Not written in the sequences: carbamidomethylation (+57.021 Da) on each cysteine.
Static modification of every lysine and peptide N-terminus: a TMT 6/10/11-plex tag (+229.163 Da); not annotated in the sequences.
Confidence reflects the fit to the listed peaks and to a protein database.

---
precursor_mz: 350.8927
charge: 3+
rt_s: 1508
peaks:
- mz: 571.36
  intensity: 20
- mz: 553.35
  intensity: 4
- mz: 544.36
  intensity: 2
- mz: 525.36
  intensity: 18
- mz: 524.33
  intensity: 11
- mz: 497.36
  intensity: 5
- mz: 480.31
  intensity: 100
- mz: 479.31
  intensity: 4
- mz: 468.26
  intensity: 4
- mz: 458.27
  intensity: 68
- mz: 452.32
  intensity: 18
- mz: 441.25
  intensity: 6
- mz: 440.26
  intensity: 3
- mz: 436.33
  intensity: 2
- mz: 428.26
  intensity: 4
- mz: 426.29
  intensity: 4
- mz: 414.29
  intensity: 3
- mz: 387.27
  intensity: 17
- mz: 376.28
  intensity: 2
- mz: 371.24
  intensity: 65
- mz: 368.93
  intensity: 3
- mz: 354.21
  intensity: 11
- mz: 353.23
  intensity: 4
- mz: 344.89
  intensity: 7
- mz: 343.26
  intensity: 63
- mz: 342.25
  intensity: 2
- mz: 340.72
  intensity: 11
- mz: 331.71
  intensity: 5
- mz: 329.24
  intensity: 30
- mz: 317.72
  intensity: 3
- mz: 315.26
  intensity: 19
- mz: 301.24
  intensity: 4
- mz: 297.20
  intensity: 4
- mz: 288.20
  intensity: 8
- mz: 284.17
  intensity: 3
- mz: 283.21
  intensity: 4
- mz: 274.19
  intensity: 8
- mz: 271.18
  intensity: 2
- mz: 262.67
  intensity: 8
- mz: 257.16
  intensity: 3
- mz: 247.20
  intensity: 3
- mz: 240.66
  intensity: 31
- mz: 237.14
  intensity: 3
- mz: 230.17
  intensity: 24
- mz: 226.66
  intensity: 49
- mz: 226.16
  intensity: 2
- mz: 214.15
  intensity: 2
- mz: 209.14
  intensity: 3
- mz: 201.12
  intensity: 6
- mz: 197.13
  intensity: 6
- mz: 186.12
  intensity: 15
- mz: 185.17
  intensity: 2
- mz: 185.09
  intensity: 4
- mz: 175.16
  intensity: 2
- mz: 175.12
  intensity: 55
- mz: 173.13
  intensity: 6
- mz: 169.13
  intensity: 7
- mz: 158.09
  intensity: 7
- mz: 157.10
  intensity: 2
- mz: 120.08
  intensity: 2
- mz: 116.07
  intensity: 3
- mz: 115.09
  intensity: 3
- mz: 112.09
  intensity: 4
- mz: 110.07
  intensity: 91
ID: LHLSPVR 0.99
Mods: only the fixed ones
Calculated mass: 1049.6549 Da
Precursor mass error: +1.3 ppm
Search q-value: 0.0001
Protein match: Alpha-2-macroglobulin receptor-associated protein (Lrpap1, Q99068)
Position in protein: 72-78
Precursor neutral mass: 1049.656 Da
Annotation: immonium H at 110.07, immonium R-NH3 at 112.09, SP-CO internal at 157.10, y1-NH3+ at 158.09, PV-CO internal at 169.13, LS-CO internal at 173.13, y1+ at 175.12, SP internal at 185.09, y3++ at 186.12, PV internal at 197.13, LS internal at 201.12, intact tag at 230.17, b2++ at 240.66, y2-NH3+ at 257.16, y2+ at 274.19, b3++ at 297.20, a1+ at 315.26, b4-H2O++ at 331.71, b4++ at 340.72, b1+ at 343.26, precursor-H2O+++ at 344.89, y3-H2O+ at 353.23, y3-NH3+ at 354.21, y3+ at 371.24, y4-H2O+ at 440.26, y4-NH3+ at 441.25, a2+ at 452.32, y4+ at 458.27, b2+ at 480.31, y5-H2O+ at 553.35, y5+ at 571.36

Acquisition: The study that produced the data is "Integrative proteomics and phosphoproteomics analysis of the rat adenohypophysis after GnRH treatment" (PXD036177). Sample species: Rattus norvegicus. The study asks how gonadotropin-releasing hormone (GnRH) stimulation changes protein abundance and protein phosphorylation in the rat adenohypophysis, in relation to FSH synthesis and secretion. Male rats received a GnRH analog (gonadorelin) or served as negative controls, three pooled replicates per group. Samples were TMT-labelled, combined, fractionated by high-pH HPLC and analysed for the proteome and an IMAC-enriched phosphoproteome. The sample: material: adenohypophysis; multiplexed conditions: negative control and GnRH (gonadorelin) treated. Protease used: trypsin. Instrument: Q Exactive HF, HCD.